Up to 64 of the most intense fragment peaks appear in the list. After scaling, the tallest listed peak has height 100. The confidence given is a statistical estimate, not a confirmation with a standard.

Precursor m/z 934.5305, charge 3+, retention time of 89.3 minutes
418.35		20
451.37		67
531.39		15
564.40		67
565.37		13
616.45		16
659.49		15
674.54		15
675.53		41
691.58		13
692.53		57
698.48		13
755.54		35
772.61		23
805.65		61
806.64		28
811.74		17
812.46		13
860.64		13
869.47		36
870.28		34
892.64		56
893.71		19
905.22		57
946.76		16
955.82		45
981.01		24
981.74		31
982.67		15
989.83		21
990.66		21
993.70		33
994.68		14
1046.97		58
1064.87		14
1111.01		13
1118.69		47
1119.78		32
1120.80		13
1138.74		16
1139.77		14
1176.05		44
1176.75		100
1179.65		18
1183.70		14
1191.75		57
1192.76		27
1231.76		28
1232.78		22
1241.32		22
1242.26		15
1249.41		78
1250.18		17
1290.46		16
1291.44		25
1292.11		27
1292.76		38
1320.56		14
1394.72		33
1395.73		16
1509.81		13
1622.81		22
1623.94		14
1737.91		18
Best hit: [iTRAQ8plex]-ILQLC[Carbamidomethyl]GELYDLDATSLQLK[iTRAQ8plex], probability 90%
Mods: an iTRAQ 8-plex tag on the N-terminus, carbamidomethylation on C5 and an iTRAQ 8-plex tag on K19
Elemental formula: C111[13C]14H209N29[15N]2O38S
Calculated mass: 2800.5506 Da
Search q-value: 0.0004
Protein match: cGMP-dependent 3',5'-cyclic phosphodiesterase (Pde2a, Q01062)
Location: 217-235
What each peak is:
451.37,y1+
564.40,y2+
692.53,y3+
805.65,y4+
892.64,y5+
993.70,y6+
1179.65,y8+
1292.76,y9+
418.35,b1+
531.39,b2+
659.49,b3+
772.61,b4+
1118.69,b7+
1231.76,b8+
616.45,b8++
1394.72,b9+
1509.81,b10+
755.54,b10++
1622.81,b11+
1737.91,b12+
869.47,b12++
905.22,b13++
955.82,b14++
1176.05,b18++
674.54,y3-H2O+
675.53,y3-NH3+
1183.70,y18-H2O++
860.64,b12-H2O++
946.76,b14-H2O++
565.37,y2+ M+1
806.64,y4+ M+1
893.71,y5+ M+1
994.68,y6+ M+1
1232.78,b8+ M+1
1395.73,b9+ M+1
1623.94,b11+ M+1

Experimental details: Sample organism: Rattus rattus. Experimental condition: material: INS-1E insulinoma cells; strain: INS-1E. Proteins were subjected to digestion with trypsin. Instrument and fragmentation method: LTQ Orbitrap Velos, CID. MS2 resolution: low (0.5 m/z tolerance).